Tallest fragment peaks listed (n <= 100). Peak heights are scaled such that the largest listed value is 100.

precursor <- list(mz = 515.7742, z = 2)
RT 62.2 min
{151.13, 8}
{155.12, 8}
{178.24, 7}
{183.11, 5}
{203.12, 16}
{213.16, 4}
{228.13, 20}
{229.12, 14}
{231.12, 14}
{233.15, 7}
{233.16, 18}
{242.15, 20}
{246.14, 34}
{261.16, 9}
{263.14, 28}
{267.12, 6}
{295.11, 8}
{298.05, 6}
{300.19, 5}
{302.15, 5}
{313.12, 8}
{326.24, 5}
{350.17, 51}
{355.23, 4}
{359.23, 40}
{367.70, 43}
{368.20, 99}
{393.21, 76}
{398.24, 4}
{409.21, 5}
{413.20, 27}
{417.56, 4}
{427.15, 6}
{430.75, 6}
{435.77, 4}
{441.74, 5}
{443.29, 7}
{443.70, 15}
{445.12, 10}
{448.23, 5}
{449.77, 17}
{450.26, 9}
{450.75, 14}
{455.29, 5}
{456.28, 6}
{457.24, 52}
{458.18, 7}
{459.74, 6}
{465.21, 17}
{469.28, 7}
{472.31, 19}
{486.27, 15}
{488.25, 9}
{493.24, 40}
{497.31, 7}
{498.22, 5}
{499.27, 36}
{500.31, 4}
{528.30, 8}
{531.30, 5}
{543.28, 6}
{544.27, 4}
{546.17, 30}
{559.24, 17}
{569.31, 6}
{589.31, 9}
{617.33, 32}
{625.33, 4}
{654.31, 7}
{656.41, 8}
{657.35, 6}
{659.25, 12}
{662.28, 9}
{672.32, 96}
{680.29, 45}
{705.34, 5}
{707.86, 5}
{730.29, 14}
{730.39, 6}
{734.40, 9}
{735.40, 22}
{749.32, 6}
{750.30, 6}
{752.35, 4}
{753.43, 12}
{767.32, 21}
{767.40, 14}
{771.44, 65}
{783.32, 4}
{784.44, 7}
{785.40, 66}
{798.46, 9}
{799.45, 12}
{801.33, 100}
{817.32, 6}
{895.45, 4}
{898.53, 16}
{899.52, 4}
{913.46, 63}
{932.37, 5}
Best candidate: DLLDQSIQV
Confidence: 95%
Also possible: -
Modified residues: none; Theoretical neutral mass: 1029.5342 Da; Precursor mass error: -0.4 ppm; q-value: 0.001; Source protein: Lipopolysaccharide-responsive and beige-like anchor protein (LRBA, P50851); Location: 2588-2596; Precursor neutral mass: 1029.534 Da; Residues the ladder does not order: D1-L2, L3-S6
What each peak is:
y2 246.14
y3 359.23
b2 229.12
b6 672.32
b7 785.40
b8 913.46
y2-H2O 228.13
b6-H2O 654.31
b7-H2O 767.40
b8-H2O 895.45

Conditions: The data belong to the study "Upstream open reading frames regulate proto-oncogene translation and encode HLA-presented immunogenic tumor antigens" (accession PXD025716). This one is from Homo sapiens. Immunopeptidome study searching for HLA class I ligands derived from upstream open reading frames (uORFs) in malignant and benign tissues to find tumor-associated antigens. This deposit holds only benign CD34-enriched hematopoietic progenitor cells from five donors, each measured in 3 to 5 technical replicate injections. Sample conditions: material: CD34-enriched hematopoietic progenitor cells from mobilized blood; clinical group: benign (no hematological malignancy); extract: HLA class I peptides (W6/32 immunoaffinity); method: nano-LC-MS/MS, Orbitrap Fusion Lumos, CID, positive. The peptides were measured without protease digestion. The method of fragmentation was CID.